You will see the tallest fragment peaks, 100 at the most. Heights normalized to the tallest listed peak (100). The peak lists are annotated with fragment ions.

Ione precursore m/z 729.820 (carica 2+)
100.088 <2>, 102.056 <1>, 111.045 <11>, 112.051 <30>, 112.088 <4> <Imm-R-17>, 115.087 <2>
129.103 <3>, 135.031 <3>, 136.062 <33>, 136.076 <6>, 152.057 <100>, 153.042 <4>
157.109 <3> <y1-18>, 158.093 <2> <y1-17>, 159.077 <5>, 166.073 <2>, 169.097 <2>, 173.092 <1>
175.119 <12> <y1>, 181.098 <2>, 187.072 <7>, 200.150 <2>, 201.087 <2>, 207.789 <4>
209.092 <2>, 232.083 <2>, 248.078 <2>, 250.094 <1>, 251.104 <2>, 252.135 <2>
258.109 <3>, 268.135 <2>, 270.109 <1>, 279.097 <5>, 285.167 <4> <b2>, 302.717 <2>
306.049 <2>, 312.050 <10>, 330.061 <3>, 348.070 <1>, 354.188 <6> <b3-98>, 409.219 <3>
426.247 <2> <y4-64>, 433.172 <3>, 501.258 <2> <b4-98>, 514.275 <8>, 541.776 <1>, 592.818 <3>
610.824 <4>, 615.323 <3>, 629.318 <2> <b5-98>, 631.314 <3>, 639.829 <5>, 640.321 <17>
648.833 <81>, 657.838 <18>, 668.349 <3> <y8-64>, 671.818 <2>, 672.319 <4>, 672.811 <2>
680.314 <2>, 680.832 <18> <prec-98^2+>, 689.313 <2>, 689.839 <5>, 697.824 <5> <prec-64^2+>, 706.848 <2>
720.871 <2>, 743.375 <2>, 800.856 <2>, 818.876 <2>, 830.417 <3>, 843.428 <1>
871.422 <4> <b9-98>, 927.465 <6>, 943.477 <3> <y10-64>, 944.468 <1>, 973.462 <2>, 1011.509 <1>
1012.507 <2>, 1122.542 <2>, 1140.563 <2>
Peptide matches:
- RQS[Phospho]FQGGGAPAM[Oxidation]R (fairly high, 90%)
Formula: C56H92N21O21PS; Monoisotopic mass: 1457.6235 Da; Intensity explained: 13%; Organism: Neurospora crassa; Precursor neutral mass: 1457.625 Da; Stretches of unproven order: R1-Q2, S3-M12

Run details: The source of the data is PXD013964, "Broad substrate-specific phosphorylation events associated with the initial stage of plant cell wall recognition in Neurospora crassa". The sample was obtained from Neurospora crassa. Experimental condition: strain: FGSC 2489; genotype: wild type; medium: Vogel's salts, pre-grown on 2% sucrose; treatment: D-xylose; dose: 2 mM; time: 2 minute; extract: IMAC phosphopeptide enrichment. The protease here was trypsin. Tandem mass spectra were obtained on Q Exactive.